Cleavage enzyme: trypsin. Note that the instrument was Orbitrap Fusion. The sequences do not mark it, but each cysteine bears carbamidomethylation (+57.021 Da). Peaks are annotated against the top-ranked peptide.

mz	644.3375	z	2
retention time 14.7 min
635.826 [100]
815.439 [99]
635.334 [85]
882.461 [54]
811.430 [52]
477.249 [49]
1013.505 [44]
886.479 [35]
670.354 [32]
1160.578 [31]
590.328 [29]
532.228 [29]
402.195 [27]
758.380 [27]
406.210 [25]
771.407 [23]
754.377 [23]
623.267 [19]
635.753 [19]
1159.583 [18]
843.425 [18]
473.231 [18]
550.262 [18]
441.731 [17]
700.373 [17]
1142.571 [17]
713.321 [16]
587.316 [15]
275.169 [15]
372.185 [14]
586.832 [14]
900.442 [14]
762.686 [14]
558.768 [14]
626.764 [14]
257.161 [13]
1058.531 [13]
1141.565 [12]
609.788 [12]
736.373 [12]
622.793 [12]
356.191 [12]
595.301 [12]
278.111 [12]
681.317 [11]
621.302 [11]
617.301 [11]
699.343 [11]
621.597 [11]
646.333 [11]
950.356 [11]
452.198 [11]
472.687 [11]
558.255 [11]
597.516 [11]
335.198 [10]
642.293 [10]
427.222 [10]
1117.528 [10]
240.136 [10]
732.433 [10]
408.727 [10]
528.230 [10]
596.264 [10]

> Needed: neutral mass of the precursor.
(m/z − 1.00728) × 2 = 1286.660 Da.

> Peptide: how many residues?
It contains 12 residues.

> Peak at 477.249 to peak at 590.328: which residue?
Subtraction gives 113.079, which matches the residue mass of leucine or isoleucine (L/I) (113.084).

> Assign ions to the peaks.
y2 +QK (275.17); y3 +M (406.21); y4 +A (477.25); y5 +I (590.33); y7 +PQ (815.44); y8 +A (886.48); y10 +GD (1058.53); y11 +T (1159.58); b4 (402.20); b5 +A (473.23); b8 +PQI (811.43); b9 +A (882.46); b9(2+) (441.73); b10 +M (1013.51); b11 +Q (1141.57); y2-18 (257.16); b7-17 (681.32); prec-18(2+) (635.33); prec-17(2+) (635.83); b11 13C (1142.57)

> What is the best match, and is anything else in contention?
1. KTGDAPQIAMQK - 99%

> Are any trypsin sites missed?
Missed cleavages: 1; C-terminal to K1.

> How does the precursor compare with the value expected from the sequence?
Taking 644.3399 as the calculated m/z, the error equals -3.7 ppm.

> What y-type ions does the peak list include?
y2, y3, y4, y5, y7, y8, y10 and y11.